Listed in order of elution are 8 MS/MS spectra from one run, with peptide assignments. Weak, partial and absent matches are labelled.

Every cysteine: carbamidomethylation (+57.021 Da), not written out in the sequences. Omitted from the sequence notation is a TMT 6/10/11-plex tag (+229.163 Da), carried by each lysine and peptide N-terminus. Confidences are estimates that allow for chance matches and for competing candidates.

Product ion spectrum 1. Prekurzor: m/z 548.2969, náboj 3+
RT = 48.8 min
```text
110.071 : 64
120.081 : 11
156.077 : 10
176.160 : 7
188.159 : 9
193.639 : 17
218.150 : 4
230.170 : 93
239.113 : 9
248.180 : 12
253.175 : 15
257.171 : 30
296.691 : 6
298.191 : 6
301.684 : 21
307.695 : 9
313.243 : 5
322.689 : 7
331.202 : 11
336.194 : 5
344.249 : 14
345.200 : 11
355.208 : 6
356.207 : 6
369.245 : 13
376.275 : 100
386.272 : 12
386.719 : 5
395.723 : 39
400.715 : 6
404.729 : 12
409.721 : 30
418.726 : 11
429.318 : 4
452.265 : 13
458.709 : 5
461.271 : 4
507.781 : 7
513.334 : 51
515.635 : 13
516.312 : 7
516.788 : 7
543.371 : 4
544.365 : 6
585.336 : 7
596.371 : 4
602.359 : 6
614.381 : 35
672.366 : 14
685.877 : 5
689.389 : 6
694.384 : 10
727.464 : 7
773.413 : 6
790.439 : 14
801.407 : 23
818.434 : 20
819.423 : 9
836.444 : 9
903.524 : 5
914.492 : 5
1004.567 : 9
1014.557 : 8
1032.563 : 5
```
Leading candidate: RFS[Phospho]SEITHK (95%)
Mods: phosphorylation on S3
Precursor mass error: +2.6 ppm
Bonds covered: 5 of 8
Order not shown by the fragments: F2-E5
Fragment matches:
mz,ion
376.275,y1
513.334,y2
257.171,y2^2
614.381,y3
307.695,y3^2
727.464,y4
386.272,b1
193.639,b1^2
458.709,b5^2
596.371,y3-H2O
516.312,b2-NH3
602.359,b3-H3PO4
301.684,b3-H3PO4^2
689.389,b4-H3PO4
345.200,b4-H3PO4^2
818.434,b5-H3PO4
409.721,b5-H3PO4^2
1032.563,b7-H3PO4
516.788,b7-H3PO4^2
515.635,p-H3PO4^3
239.113,internal TH
110.071,imm(H)
120.081,imm(F)
230.170,tag ion

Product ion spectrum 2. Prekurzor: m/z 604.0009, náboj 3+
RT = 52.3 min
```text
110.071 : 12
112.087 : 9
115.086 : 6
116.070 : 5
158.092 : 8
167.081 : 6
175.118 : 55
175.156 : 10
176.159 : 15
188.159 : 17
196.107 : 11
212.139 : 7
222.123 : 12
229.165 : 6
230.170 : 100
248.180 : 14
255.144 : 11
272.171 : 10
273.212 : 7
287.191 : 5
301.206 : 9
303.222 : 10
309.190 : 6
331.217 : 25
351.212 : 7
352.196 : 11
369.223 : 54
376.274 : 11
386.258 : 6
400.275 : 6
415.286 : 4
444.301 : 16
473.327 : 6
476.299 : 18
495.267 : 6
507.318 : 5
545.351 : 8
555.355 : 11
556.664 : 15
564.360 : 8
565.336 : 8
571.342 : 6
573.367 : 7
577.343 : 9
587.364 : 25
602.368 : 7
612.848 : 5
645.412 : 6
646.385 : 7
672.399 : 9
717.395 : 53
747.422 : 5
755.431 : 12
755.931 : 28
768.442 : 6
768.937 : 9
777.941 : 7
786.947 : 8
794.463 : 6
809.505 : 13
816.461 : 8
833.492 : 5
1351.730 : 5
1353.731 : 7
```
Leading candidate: TLTGDVKTS[Phospho]PPR (90%); alternatively TLTGDVKT[Phospho]SPPR (5%)
Mods: phosphorylation on S9
Precursor mass error: +0.3 ppm
Bonds covered: 10 of 11
Order not shown by the fragments: T8-S9
Fragment matches (best match):
mz,ion
175.118,y1
272.171,y2
369.223,y3
331.217,b1
444.301,b2
545.351,b3
602.368,b4
717.395,b5
816.461,b6
587.364,b7^2
158.092,y1-NH3
255.144,y2-NH3
351.212,y3-H2O
352.196,y3-NH3
672.399,b9-H3PO4^2
303.222,a1
571.342,p-H3PO4^3
112.087,imm(R-NH3)
230.170,tag ion

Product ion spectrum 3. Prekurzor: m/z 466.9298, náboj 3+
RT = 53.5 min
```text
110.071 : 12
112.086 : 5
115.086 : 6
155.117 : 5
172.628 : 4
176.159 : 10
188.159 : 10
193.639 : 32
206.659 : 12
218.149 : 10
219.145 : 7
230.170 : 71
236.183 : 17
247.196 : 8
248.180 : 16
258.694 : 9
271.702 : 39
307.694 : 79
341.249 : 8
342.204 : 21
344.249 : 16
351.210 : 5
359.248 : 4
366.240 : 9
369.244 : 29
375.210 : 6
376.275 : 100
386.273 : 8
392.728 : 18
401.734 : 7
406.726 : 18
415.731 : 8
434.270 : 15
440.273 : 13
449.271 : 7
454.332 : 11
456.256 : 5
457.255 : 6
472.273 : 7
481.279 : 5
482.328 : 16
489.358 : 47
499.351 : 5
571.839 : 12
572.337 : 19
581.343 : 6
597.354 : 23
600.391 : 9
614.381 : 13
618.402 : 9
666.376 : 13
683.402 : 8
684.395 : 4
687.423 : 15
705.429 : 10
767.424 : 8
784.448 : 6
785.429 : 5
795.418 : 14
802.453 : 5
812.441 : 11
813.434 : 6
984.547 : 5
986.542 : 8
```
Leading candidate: RLDS[Phospho]ELK (99%)
Mods: phosphorylation on S4
Precursor mass error: -0.7 ppm
Bonds covered: 6 of 6
Order not shown by the fragments: none
Fragment matches:
mz,ion
376.275,y1
489.358,y2
618.402,y3
386.273,b1
193.639,b1^2
499.351,b2
614.381,b3
307.694,b3^2
359.248,y1-NH3
600.391,y3-H2O
687.423,y4-H3PO4
802.453,y5-H3PO4
482.328,b2-NH3
597.354,b3-NH3
683.402,b4-H3PO4
342.204,b4-H3PO4^2
812.441,b5-H3PO4
406.726,b5-H3PO4^2
434.270,p-H3PO4^3
112.086,imm(R-NH3)
230.170,tag ion

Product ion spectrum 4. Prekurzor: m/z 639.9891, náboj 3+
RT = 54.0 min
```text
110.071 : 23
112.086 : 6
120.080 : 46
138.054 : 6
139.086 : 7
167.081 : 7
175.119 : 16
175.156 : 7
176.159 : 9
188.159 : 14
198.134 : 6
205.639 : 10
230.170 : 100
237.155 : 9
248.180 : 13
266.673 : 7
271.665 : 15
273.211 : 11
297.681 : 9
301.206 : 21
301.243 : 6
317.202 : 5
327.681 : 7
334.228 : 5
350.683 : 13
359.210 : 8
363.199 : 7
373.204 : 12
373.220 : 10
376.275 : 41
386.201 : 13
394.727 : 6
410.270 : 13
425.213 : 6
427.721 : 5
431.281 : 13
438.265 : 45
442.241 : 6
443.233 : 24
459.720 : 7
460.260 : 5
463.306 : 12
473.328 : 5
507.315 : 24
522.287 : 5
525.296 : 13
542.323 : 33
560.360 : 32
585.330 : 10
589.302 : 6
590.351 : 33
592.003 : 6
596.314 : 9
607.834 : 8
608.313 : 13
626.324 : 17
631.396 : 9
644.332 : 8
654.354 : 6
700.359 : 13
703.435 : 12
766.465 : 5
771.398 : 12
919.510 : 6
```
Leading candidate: SRS[Phospho]PPTSELM[Oxidation]MK (95%)
Mods: phosphorylation on S3 and oxidation on M10
Precursor mass error: -2.7 ppm
Bonds covered: 5 of 11
Order not shown by the fragments: S3-L9
Fragment matches:
mz,ion
376.275,y1
507.315,y2
654.354,y3
327.681,y3^2
317.202,b1
237.155,b2^2
590.351,y3-CH4SO
703.435,y4-CH4SO
919.510,y6-CH4SO
542.323,b3-H3PO4
271.665,b3-H3PO4^2
459.720,b6-NH3^2
112.086,imm(R-NH3)
230.170,tag ion

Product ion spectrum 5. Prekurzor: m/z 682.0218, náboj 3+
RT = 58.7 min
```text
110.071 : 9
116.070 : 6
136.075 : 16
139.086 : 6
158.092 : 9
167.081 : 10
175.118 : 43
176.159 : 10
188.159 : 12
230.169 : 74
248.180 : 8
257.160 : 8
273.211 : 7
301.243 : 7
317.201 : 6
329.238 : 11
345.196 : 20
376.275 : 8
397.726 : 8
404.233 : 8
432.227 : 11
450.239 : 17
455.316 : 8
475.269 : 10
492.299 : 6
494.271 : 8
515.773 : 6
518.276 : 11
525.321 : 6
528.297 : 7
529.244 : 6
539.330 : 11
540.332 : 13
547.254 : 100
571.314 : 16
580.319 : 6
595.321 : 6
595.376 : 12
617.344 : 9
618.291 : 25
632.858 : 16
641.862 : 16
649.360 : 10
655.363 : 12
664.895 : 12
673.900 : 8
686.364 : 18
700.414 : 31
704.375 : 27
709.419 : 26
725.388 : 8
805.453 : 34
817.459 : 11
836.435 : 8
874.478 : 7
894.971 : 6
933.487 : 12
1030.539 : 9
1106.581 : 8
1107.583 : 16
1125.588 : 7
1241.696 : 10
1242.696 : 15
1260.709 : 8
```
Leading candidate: SNSVSLVPPGSS[Phospho]HTLPR (40%); alternatively SNSVSLVPPGSSHT[Phospho]LPR (30%); alternatively SNSVSLVPPGS[Phospho]SHTLPR (25%)
Fragment matches (best match):
mz,ion
175.118,y1
317.201,b1
518.276,b3
617.344,b4
704.375,b5
817.459,b6
158.092,y1-NH3
836.435,y8-H3PO4
933.487,y9-H3PO4
1030.539,y10-H3PO4
515.773,y10-H3PO4^2
1242.696,y12-H3PO4
686.364,b5-H2O
649.360,p-H3PO4^3
110.071,imm(H)
230.169,tag ion

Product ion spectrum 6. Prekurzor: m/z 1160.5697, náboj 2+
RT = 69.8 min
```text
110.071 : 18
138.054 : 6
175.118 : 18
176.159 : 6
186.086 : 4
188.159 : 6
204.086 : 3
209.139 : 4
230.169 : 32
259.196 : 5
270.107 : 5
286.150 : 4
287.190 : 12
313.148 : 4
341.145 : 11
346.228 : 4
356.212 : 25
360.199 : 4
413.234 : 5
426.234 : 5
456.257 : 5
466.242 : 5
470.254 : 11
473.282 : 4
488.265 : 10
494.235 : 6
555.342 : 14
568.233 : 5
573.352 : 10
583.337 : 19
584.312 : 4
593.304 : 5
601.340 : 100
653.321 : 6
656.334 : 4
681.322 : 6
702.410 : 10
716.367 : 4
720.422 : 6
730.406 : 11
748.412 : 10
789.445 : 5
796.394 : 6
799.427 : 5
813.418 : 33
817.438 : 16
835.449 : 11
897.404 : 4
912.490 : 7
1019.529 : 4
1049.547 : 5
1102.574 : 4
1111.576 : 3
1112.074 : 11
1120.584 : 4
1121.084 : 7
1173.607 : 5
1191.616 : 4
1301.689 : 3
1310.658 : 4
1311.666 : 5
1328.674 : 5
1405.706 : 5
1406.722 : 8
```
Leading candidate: GS[Phospho]GGLFSPSTAHVPDGALGQR (99%)
Mods: phosphorylation on S2
Precursor mass error: +1.6 ppm
Bonds covered: 13 of 20
Order not shown by the fragments: S2-G4, F6-S7, P8-T10, G16-A17, G19-Q20
Fragment matches:
mz,ion
175.118,y1
360.199,y3
473.282,y4
601.340,y6
716.367,y7
813.418,y8
912.490,y9
1049.547,y10
1120.584,y11
1405.706,y14
287.190,b1
568.233,b4
681.322,b5
286.150,y2-NH3
456.257,y4-NH3
584.312,y6-NH3
796.394,y8-NH3
356.212,b2-H3PO4
413.234,b3-H3PO4
470.254,b4-H3PO4
583.337,b5-H3PO4
730.406,b6-H3PO4
817.438,b7-H3PO4
897.404,b7-H2O
1102.574,b10-H3PO4
1173.607,b11-H3PO4
1310.658,b12-H3PO4
259.196,a1
653.321,a5
1111.576,p-H3PO4^2
186.086,internal GQ
270.107,internal PDG
341.145,internal PDGA
494.235,internal PSTAH
593.304,internal PSTAHV
110.071,imm(H)
230.169,tag ion
1311.666,b12-H3PO4+i
1406.722,y14+i

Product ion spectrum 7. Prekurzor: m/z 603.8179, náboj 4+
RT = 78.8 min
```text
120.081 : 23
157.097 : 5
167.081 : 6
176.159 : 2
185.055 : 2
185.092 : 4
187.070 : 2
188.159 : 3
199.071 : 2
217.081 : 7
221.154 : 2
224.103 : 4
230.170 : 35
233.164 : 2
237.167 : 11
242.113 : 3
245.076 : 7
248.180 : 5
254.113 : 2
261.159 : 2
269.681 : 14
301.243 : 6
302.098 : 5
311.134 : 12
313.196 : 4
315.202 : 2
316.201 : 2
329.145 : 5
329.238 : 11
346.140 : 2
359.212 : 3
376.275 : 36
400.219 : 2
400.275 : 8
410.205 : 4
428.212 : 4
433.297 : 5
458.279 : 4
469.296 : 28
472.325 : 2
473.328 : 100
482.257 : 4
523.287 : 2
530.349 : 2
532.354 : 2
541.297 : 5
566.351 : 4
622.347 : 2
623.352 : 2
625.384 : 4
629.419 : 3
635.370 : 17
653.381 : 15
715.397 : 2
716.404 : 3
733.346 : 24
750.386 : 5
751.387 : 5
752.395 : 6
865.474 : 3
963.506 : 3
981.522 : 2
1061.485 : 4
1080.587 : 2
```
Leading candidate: VAS[Phospho]PSPSGSVLFTDEGVPK (98%)
Mods: phosphorylation on S3
Precursor mass error: +1.4 ppm
Bonds covered: 5 of 18
Order not shown by the fragments: S3-E15, G16-V17
Fragment matches:
mz,ion
376.275,y1
473.328,y2
237.167,y2^2
629.419,y4
329.238,b1
400.275,b2
469.296,b3-H3PO4
566.351,b4-H3PO4
653.381,b5-H3PO4
733.346,b5-H2O
981.522,b9-H3PO4
1061.485,b9-H2O
1080.587,b10-H3PO4
301.243,a1
157.097,internal GV
167.081,internal PS-H2O
185.092,internal PS
187.070,internal EG
199.071,internal TD-H2O
217.081,internal TD
224.103,internal PSG-H2O
233.164,internal LF-CO
242.113,internal PSG
245.076,internal DE
261.159,internal LF
302.098,internal DEG
329.145,internal SPSG
428.212,internal PSGSV
541.297,internal PSGSVL
120.081,imm(F)
230.170,tag ion

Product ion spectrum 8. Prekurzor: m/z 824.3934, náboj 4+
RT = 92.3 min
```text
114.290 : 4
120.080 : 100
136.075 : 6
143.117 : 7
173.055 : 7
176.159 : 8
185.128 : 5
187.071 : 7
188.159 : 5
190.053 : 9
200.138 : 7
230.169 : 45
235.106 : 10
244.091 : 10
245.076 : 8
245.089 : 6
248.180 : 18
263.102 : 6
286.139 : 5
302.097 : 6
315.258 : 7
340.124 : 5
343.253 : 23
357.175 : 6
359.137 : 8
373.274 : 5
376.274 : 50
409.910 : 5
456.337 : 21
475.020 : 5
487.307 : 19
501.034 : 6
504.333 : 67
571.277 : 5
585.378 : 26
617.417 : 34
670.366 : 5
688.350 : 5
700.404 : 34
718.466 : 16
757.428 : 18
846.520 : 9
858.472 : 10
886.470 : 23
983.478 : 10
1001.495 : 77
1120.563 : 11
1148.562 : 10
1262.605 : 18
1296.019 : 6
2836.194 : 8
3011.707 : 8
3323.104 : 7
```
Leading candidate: LLEDGEDFNLGDALDS[Phospho]SNSM[Oxidation]QTIQK (35%); alternatively LLEDGEDFNLGDALDSS[Phospho]NSM[Oxidation]QTIQK (35%); alternatively LLEDGEDFNLGDALDSSNS[Phospho]M[Oxidation]QTIQK (30%)
Fragment matches (best match):
mz,ion
376.274,y1
504.333,y2
617.417,y3
718.466,y4
846.520,y5
343.253,b1
456.337,b2
585.378,b3
700.404,b4
757.428,b5
886.470,b6
1001.495,b7
1148.562,b8
1262.605,b9
487.307,y2-NH3
983.478,b7-H2O
315.258,a1
858.472,a6
1120.563,a8
173.055,internal DG
185.128,internal AL
187.071,internal GE
235.106,internal DF-CO
244.091,internal GDA
245.076,internal ED
263.102,internal DF
286.139,internal LGD
302.097,internal EDG
357.175,internal LGDA
120.080,imm(F)
230.169,tag ion

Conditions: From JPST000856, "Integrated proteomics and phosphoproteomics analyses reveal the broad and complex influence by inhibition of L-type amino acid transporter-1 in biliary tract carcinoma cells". This one is from Homo sapiens. Recorded for this sample: strain: KKU-100; material: biliary tract cancer cells; extract: IMAC phosphopeptide enrichment. The digesting enzyme was trypsin. Acquisition was done on Q Exactive.